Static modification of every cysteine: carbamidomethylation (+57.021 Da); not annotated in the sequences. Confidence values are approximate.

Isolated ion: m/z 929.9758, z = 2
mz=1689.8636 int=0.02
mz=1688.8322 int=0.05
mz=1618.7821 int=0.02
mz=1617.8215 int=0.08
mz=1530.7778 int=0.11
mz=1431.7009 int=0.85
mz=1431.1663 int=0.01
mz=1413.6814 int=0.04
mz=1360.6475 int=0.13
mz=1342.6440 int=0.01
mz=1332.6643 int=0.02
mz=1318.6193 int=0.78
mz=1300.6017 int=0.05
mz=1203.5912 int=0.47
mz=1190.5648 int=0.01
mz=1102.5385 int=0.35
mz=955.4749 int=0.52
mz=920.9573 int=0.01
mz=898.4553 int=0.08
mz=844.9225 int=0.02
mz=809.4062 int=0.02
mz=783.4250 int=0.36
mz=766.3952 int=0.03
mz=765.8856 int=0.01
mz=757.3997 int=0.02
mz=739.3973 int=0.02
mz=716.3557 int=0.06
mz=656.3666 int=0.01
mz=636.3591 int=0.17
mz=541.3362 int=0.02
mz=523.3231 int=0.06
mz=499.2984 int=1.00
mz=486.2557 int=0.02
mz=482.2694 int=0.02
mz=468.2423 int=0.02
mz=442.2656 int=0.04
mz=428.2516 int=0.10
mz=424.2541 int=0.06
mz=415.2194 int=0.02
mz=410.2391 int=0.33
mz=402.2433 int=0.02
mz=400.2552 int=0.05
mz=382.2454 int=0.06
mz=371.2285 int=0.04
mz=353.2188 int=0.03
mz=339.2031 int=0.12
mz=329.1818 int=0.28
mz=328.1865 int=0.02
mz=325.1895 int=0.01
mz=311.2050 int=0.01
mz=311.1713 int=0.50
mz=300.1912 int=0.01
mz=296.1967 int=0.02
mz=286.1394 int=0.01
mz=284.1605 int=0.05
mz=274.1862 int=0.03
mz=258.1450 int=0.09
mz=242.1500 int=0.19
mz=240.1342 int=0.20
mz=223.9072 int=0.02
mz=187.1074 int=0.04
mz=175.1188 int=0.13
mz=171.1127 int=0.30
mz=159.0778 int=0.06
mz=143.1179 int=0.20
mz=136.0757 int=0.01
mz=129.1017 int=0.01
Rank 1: AVASVLDTFGDFHPQVR (very high, 99%)
Formula: C84H127N23O25; Bond coverage: 15 of 16; Protein: Oligoendopeptidase, pepF/M3 family (pepF, A0A060HNG9); Species: Nitrososphaera viennensis; Order not fixed by the main ion series: A1-V2
What each peak is:
143.12	a2
159.08	internal AS
171.11	b2
175.12	y1
187.11	internal SV
240.13	internal VAS-H2O
242.15	b3
258.15	internal VAS
274.19	y2
300.19	internal SVL
311.17	b4-H2O
325.19	internal PQV
328.19	internal VLD
329.18	b4
371.23	internal ASVL
400.26	a5
402.24	y3
410.24	b5-H2O
415.22	internal SVLD
428.25	b5
482.27	y4-NH3
499.30	y4
523.32	b6-H2O
541.34	b6
636.36	y5
656.37	b7
716.36	y12²⁺
739.40	b8-H2O
757.40	b8
765.89	y13²⁺
766.40	y6-NH3
783.43	y6
809.41	y14²⁺
844.92	y15²⁺
898.46	y7
920.96	precursor-H2O²⁺
955.47	y8
1102.54	y9
1203.59	y10
1300.60	y11-H2O
1318.62	y11
1332.66	a13
1342.64	b13-H2O
1360.65	b13
1413.68	y12-H2O
1431.70	y12
1530.78	y13
1617.82	y14
1688.83	y15

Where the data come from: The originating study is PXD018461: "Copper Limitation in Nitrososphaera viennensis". The origin of the sample is Nitrososphaera viennensis EN76. Sample details: strain: EN76; material: cells; treatment: copper limitation (TETA chelator); time: 13 days; extract: TRIzol protein extract. enzyme=trypsin. Measurements were performed with Q Exactive Plus as the instrument. Fragment peaks have been charge-reduced to 1+ wherever their charge could be determined.